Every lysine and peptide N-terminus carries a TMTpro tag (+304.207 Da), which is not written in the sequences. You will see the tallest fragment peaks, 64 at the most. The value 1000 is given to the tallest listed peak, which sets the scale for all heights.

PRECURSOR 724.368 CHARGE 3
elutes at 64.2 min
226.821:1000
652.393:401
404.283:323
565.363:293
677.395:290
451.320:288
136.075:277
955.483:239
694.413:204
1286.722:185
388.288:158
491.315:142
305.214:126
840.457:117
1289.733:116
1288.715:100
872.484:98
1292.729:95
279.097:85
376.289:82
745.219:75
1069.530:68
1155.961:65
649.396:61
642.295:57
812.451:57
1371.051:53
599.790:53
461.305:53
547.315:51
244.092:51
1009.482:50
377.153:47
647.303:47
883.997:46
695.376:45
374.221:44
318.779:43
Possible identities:
1. VSWYDNETGYSNK (0.99)
Modified residues: only the fixed ones
Monoisotopic mass: 2170.0828 Da
Share of listed intensity explained: 53%
Cleavages seen: 10 of 12
Peptide ends: one end was not made by the enzyme
Labelled peaks: 652.393 y3 | 404.283 b1 | 565.363 y2 | 677.395 b3 | 451.320 y1 | 136.075 imm. Y | 955.483 b5 | 491.315 b2 | 305.214 intact tag | 840.457 b4 | 872.484 y5 | 279.097 internal YD | 376.289 a1 | 1069.530 b6 | 649.396 a3 | 244.092 internal NE

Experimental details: Protein cleavage by trypsin. Mass spectrometer: Orbitrap Fusion Lumos.